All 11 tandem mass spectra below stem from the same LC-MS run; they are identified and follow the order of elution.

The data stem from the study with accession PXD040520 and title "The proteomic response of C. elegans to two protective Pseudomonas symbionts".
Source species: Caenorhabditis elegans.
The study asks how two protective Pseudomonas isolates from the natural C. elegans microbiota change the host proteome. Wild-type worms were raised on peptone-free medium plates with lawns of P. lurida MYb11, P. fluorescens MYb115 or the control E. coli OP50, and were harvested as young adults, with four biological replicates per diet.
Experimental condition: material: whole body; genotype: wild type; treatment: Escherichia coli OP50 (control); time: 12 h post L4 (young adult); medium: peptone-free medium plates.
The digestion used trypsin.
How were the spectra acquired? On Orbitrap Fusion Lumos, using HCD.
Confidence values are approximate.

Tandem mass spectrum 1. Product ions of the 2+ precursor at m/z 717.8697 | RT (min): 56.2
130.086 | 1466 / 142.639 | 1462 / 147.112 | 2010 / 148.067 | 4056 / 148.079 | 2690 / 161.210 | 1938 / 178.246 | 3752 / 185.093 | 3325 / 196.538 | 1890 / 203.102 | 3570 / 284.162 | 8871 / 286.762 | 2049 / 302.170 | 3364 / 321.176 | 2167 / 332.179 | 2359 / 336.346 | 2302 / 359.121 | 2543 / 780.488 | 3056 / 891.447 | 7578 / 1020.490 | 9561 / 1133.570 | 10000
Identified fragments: 147.112: y1 +K, 891.447: y8, 1020.490: y9 +E, 1133.570: y10 +I, 203.102: b2 +TT, 302.170: b3 +V, 130.086: y1-NH3, 185.093: b2-H2O, 284.162: b3-H2O
Ranked matches:
1. TTVIETEQASEVK - very likely, 90%
Calculated mass: 1433.7250 Da
Mass error: -0.1 ppm
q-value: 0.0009

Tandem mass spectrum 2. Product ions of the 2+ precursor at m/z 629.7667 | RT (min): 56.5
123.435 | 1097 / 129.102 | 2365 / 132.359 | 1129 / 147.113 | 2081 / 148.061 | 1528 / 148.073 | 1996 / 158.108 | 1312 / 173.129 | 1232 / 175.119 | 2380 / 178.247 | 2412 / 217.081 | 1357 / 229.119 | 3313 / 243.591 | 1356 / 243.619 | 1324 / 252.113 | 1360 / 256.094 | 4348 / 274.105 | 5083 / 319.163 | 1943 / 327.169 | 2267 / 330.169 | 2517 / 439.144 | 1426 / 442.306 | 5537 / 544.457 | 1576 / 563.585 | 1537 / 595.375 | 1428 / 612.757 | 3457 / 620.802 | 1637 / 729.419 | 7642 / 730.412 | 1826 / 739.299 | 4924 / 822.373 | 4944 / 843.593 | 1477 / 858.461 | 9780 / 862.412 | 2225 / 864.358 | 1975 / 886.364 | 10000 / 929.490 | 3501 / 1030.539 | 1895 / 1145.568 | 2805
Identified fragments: 147.113: y1 +K, 319.163: y3 +DG, 739.299: y7, 886.364: y8 +F, 274.105: b3 +GDT, 129.102: y1-H2O, 822.373: y8-CH4SO, 256.094: b3-H2O
Ranked matches:
1. GDTVFSM(+15.99)ADDGK - very likely, 90%
Calculated mass: 1257.5183 Da
Mass error: +0.4 ppm
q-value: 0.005

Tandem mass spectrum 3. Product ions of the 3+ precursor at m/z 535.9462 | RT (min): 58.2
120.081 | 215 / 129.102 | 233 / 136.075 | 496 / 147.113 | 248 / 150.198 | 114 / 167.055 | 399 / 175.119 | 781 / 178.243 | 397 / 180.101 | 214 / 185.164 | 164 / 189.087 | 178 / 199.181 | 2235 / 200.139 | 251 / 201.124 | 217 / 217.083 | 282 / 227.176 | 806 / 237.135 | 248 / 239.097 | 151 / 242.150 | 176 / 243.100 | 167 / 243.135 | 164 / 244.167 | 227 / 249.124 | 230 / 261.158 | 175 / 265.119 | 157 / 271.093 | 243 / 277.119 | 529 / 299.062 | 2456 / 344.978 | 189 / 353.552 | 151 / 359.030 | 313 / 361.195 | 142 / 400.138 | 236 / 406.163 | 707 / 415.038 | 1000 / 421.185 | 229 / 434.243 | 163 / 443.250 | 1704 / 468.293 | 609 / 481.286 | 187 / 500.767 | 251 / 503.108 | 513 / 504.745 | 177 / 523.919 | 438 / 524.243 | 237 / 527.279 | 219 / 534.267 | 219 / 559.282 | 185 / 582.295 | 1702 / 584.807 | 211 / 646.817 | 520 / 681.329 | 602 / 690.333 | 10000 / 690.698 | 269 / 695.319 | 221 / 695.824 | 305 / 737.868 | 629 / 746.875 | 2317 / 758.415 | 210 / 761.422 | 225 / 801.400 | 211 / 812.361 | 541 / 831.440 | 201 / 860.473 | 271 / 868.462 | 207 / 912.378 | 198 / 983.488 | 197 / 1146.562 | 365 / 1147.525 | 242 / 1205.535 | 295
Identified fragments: 175.119: y1 +R, 468.293: y4 +PPV, 500.767: y9++, 582.295: y10++ +Y, 646.817: y11++ +E, 690.333: y12++ +S, 746.875: y13++ +L, 227.176: b2 +IL, 443.250: b4 +SE, 868.462: y8-NH3, 434.243: y8-H2O++, 983.488: y9-NH3, 1146.562: y10-NH3, 681.329: y12-H2O++, 737.868: y13-H2O++, 199.181: a2, 189.087: int(SE-CO), 201.124: int(LS), 217.083: int(SE), 136.075: immonium Y
Ranked matches:
1. ILSEYDSSSRPPVR - near certain, 99%
Calculated mass: 1604.8158 Da
Mass error: +0.6 ppm
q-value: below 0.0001

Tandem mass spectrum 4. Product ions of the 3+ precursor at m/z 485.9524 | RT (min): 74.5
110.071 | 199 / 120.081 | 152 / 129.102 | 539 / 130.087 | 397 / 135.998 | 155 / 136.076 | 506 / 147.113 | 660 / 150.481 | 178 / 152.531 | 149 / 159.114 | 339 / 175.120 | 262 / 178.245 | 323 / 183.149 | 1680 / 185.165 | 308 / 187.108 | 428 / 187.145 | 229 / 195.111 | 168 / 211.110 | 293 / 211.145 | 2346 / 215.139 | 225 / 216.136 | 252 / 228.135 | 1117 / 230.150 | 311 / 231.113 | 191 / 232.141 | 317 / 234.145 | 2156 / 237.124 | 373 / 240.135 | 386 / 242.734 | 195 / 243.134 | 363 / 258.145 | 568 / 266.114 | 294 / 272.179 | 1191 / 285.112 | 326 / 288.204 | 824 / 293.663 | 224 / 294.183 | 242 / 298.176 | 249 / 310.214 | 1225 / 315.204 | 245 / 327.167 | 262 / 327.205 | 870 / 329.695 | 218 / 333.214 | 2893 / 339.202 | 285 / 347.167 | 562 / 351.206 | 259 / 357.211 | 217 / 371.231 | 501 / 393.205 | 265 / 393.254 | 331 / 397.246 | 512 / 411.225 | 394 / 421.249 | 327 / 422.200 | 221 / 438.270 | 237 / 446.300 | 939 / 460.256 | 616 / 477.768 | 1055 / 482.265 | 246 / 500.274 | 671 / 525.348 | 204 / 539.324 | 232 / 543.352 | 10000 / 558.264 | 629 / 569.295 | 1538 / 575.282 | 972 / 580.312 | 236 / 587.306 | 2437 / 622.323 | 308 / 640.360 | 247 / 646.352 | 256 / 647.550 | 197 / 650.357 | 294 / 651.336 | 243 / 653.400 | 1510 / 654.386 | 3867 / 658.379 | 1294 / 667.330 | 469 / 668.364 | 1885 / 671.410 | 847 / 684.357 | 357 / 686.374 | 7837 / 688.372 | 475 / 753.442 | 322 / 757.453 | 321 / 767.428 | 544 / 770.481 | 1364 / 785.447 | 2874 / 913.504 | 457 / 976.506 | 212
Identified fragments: 147.113: y1 +K, 234.145: y2 +S, 333.214: y3 +V, 446.300: y4 +I, 543.352: y5 +P, 272.179: y5++, 671.410: y6 +Q, 770.481: y7 +V, 258.145: b2 +KE, 371.231: b3 +L, 500.274: b4 +E, 587.306: b5 +S, 686.374: b6 +V, 785.447: b7 +V, 913.504: b8 +Q, 129.102: y1-H2O, 130.087: y1-NH3, 216.136: y2-H2O, 315.204: y3-H2O, 215.139: y4-NH3++, 653.400: y6-H2O, 654.386: y6-NH3, 327.205: y6-H2O++, 240.135: b2-H2O, 482.265: b4-H2O, 569.295: b5-H2O, 668.364: b6-H2O, 767.428: b7-H2O, 230.150: a2, 658.379: a6, 757.453: a7, 159.114: int(SV-CO), 183.149: int(PI-CO), 187.108: int(SV), 211.145: int(PI), 228.135: int(VQ), 243.134: int(EL), 310.214: int(PIV), 339.202: int(QPI), 397.246: int(PIVS), 438.270: int(VQPI)
Ranked matches:
1. KELESVVQPIVSK - near certain, 99%
Calculated mass: 1454.8344 Da
Mass error: +0.6 ppm
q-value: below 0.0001

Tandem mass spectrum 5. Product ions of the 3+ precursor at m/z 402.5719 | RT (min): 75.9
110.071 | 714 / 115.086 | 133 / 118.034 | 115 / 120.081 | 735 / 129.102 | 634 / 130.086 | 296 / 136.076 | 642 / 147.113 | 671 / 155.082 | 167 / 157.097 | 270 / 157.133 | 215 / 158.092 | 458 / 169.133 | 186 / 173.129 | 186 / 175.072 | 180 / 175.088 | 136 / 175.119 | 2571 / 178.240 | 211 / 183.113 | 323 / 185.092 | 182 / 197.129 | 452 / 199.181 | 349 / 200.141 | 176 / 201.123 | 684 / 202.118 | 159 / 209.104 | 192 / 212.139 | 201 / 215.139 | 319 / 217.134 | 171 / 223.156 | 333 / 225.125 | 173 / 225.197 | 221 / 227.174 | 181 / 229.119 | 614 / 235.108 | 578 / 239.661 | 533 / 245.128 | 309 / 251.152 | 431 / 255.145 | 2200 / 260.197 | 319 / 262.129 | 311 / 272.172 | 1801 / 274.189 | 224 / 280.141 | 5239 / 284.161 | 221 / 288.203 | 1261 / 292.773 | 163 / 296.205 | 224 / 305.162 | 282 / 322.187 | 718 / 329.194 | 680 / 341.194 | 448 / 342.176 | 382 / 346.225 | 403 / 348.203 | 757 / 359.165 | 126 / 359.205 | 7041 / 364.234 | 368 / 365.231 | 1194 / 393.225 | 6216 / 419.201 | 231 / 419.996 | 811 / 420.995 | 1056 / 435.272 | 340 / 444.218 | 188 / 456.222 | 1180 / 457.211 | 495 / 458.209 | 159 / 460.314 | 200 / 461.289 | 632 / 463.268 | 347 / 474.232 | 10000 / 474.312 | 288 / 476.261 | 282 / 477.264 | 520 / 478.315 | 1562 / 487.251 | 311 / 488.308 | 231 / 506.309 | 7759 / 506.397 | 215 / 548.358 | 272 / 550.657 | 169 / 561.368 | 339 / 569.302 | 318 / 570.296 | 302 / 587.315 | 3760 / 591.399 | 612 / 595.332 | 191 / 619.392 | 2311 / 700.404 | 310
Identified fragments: 175.119: y1 +R, 272.172: y2 +P, 359.205: y3 +S, 474.232: y4 +D, 587.315: y5 +I, 700.404: y6 +I, 280.141: b3 +AAH, 393.225: b4 +I, 506.309: b5 +L, 619.392: b6 +I, 158.092: y1-NH3, 255.145: y2-NH3, 341.194: y3-H2O, 342.176: y3-NH3, 456.222: y4-H2O, 569.302: y5-H2O, 262.129: b3-H2O, 115.086: a2, 365.231: a4, 478.315: a5, 591.399: a6, 157.097: int(SP-CO), 185.092: int(SP), 199.181: int(IL-CO), 201.123: int(ID-CO), 209.104: int(AH), 223.156: int(HI-CO), 227.174: int(IL), 229.119: int(ID), 251.152: int(HI), 322.187: int(AHI), 364.234: int(HIL), 435.272: int(AHIL), 110.071: immonium H
Ranked matches:
1. AAHILIIDSPR - near certain, 99%
Calculated mass: 1204.6928 Da
Mass error: +0.9 ppm
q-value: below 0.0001

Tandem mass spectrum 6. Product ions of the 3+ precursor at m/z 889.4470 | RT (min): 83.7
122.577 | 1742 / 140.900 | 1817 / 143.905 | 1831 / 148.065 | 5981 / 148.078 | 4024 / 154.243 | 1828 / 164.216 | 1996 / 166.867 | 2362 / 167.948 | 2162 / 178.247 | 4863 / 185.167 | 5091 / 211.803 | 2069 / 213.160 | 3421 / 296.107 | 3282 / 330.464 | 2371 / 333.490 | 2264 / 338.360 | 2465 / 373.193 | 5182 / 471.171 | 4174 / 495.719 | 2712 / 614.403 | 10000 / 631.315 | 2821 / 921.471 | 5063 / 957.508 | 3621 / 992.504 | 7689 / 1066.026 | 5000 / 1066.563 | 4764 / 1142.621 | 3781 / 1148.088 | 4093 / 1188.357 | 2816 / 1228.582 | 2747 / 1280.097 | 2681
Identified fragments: 614.403: y5, 1142.621: y11, 921.471: y18++, 992.504: y20++ +AA, 1066.026: y21++ +F, 213.160: b2 +VI, 373.193: b3 +C(+57.02), 185.167: a2, 471.171: int(C(+57.02)YF)
Ranked matches:
1. VIC(+57.02)YFAAVGASQQEGGAEVDPNKKK - very likely, 90%
Calculated mass: 2665.3170 Da
Mass error: +0.8 ppm
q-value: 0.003

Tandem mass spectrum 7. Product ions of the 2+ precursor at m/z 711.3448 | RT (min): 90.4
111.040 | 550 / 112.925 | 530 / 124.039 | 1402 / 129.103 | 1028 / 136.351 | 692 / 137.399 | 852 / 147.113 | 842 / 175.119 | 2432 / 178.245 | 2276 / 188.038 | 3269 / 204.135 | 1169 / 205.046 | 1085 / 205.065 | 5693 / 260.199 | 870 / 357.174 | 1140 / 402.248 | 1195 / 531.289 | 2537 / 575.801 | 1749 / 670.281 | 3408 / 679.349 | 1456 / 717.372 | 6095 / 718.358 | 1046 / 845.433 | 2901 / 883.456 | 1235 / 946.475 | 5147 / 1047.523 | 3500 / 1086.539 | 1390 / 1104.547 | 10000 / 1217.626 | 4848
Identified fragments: 175.119: y1 +R, 402.248: y3 +NL, 531.289: y4 +E, 717.372: y5 +W, 845.433: y6 +Q, 946.475: y7 +T, 1047.523: y8 +T, 1104.547: y9 +G, 1217.626: y10 +L, 205.065: b2 +GM(+15.99), 1086.539: y9-H2O, 679.349: prec-CH4SO++
Ranked matches:
1. GM(+15.99)LGTTQWENLR - near certain, 99%
Calculated mass: 1420.6769 Da
Mass error: -1.3 ppm
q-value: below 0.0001

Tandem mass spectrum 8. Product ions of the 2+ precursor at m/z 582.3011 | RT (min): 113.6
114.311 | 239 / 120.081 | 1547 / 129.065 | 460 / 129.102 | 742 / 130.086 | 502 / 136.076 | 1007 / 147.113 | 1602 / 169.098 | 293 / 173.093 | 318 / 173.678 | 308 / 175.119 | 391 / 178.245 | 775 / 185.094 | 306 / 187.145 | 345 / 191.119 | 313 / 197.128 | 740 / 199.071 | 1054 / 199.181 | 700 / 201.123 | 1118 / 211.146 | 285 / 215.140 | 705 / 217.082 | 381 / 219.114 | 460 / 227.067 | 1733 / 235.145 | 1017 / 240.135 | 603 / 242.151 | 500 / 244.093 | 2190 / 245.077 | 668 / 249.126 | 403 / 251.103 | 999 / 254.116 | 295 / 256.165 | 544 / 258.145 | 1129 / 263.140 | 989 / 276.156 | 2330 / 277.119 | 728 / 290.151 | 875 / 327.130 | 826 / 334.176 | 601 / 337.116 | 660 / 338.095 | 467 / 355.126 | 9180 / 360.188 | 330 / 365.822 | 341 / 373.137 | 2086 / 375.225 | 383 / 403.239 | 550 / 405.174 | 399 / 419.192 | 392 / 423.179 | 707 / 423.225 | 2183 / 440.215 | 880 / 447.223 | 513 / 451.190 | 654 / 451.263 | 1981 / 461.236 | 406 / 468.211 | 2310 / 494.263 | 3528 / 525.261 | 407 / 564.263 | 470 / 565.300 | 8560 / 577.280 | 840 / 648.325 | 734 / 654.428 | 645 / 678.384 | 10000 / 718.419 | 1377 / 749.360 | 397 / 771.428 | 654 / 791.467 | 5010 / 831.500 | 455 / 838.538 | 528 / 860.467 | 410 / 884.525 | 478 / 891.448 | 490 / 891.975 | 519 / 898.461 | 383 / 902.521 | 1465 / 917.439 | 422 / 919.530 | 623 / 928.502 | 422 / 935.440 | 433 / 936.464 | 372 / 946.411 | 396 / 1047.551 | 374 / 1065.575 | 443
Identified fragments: 147.113: y1 +K, 276.156: y2 +E, 423.225: y3 +F, 494.263: y4 +A, 565.300: y5 +A, 678.384: y6 +L, 791.467: y7 +L, 919.530: y8 +Q, 245.077: b2 +ED, 373.137: b3 +Q, 129.102: y1-H2O, 130.086: y1-NH3, 258.145: y2-H2O, 451.263: y8-H2O++, 227.067: b2-H2O, 355.126: b3-H2O, 468.211: b4-H2O, 217.082: a2, 191.119: int(AF-CO), 219.114: int(AF), 242.151: int(QL), 244.093: int(DQ), 249.126: int(FE-CO), 256.165: int(LAA), 277.119: int(FE), 290.151: int(AAF), 403.239: int(LAAF), 419.192: int(AAFE), 120.081: immonium F
Ranked matches:
1. EDQLLAAFEK - near certain, 99%
Calculated mass: 1162.5870 Da
Mass error: +0.6 ppm
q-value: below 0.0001

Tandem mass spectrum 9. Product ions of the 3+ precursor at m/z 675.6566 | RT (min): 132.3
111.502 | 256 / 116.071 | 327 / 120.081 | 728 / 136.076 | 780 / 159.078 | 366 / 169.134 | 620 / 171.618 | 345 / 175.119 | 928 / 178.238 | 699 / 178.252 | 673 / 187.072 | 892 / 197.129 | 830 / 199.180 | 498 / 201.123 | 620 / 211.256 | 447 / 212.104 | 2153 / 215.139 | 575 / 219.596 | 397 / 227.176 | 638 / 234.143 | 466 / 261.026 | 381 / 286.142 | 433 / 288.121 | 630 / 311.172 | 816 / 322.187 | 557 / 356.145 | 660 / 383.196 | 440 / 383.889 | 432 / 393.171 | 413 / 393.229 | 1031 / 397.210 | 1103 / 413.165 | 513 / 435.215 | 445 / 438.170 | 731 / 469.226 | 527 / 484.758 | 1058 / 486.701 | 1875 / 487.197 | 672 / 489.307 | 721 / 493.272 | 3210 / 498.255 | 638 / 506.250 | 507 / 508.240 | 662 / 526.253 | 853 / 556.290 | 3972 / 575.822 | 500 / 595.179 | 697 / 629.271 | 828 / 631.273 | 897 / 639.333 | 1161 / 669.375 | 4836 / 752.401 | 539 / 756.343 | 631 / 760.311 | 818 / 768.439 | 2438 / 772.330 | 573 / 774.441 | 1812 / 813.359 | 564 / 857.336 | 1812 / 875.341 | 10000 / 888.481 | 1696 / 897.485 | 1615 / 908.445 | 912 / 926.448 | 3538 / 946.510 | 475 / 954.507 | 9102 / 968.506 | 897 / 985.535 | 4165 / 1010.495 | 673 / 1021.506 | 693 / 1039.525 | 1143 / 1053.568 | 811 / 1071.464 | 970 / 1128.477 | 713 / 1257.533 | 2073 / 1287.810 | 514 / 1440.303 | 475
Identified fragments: 175.119: y1 +R, 322.187: y2 +F, 393.229: y3 +A, 556.290: y4 +Y, 669.375: y5 +L, 768.439: y6 +V, 897.485: y7 +E, 954.507: y8 +G, 1053.568: y9 +V, 575.822: y10++ +P, 631.273: b5, 760.311: b6 +E, 875.341: b7 +D, 438.170: b7++, 486.701: b8++ +P, 1071.464: b9 +V, 1128.477: b10 +G, 1257.533: b11 +E, 629.271: b11++, 857.336: b7-H2O, 159.078: int(GE-CO), 169.134: int(PV-CO), 187.072: int(GE), 197.129: int(PV), 286.142: int(VGE), 383.196: int(PVGE), 120.081: immonium F, 136.076: immonium Y
Ranked matches:
1. ERETDEDPVGEVLYAFR - near certain, 99%
Calculated mass: 2023.9487 Da
Mass error: -0.4 ppm
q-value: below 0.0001

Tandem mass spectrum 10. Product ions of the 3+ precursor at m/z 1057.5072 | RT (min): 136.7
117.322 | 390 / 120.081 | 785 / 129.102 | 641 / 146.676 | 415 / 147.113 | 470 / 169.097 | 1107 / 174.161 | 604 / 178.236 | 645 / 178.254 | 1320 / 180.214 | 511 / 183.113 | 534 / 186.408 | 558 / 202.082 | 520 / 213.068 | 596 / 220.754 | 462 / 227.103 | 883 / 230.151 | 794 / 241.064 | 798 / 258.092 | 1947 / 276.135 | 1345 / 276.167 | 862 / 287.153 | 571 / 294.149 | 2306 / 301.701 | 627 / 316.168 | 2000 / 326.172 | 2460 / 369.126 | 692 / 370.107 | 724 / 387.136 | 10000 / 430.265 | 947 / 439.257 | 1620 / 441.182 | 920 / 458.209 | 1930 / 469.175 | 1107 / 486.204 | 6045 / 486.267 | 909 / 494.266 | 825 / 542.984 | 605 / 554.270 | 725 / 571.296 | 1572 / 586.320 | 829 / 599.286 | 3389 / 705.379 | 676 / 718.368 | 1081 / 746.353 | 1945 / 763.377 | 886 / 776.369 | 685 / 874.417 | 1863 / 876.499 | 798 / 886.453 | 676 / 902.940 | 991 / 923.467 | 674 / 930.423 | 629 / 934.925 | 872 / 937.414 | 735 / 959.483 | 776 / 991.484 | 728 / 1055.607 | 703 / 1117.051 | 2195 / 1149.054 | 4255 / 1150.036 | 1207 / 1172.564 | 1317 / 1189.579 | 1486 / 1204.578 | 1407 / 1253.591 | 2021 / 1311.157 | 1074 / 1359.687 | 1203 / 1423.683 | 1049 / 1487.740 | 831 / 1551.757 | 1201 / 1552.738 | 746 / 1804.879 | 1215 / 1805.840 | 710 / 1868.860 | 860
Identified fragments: 147.113: y1 +K, 294.149: y2 +M(+15.99), 494.266: y4 +SI, 1253.591: y10, 1423.683: y12 +GI, 1551.757: y14 +GA, 1868.860: y17 +GME, 934.925: y17++, 991.484: y18++ +I, 1149.054: y21++ +PAF, 258.092: b2 +C(+57.02)P, 387.136: b3 +E, 486.204: b4 +V, 599.286: b5 +L, 746.353: b6 +F, 874.417: b7 +Q, 1189.579: b10 +PAF, 1359.687: b12 +IG, 129.102: y1-H2O, 230.151: y2-CH4SO, 430.265: y4-CH4SO, 902.940: y17-CH4SO++, 959.483: y18-CH4SO++, 1117.051: y21-CH4SO++, 1204.578: y22-NH3++, 369.126: b3-H2O, 1172.564: b10-NH3, 458.209: a4, 571.296: a5, 169.097: int(PA), 227.103: int(PE), 276.135: int(FQ), 316.168: int(PAF), 326.172: int(PEV), 439.257: int(PEVL), 120.081: immonium F
Ranked matches:
1. C(+57.02)PEVLFQPAFIGMEGAGIHETTYQSIM(+15.99)K - near certain, 99%
Calculated mass: 3169.4923 Da
Mass error: +2.4 ppm
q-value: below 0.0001

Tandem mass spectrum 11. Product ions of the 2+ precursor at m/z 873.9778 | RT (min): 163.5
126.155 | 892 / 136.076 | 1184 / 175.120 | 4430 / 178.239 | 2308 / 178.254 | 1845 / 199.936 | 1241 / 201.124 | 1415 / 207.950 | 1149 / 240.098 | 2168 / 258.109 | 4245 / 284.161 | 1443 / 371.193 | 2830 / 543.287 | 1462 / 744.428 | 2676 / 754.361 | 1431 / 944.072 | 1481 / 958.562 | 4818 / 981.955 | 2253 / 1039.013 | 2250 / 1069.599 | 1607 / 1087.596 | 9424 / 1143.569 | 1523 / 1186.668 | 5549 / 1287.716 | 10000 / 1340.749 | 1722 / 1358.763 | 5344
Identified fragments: 175.120: y1 +R, 744.428: y6, 958.562: y8 +TL, 1087.596: y9 +E, 1186.668: y10 +V, 1287.716: y11 +T, 1358.763: y12 +A, 1069.599: y9-H2O, 1340.749: y12-H2O, 258.109: b3-H2O, 371.193: b4-H2O, 543.287: b6-H2O, 201.124: int(SL)
Ranked matches:
1. STSLATVETLLEVLDR - very likely, 90%
Calculated mass: 1745.9411 Da
Mass error: -0.0 ppm
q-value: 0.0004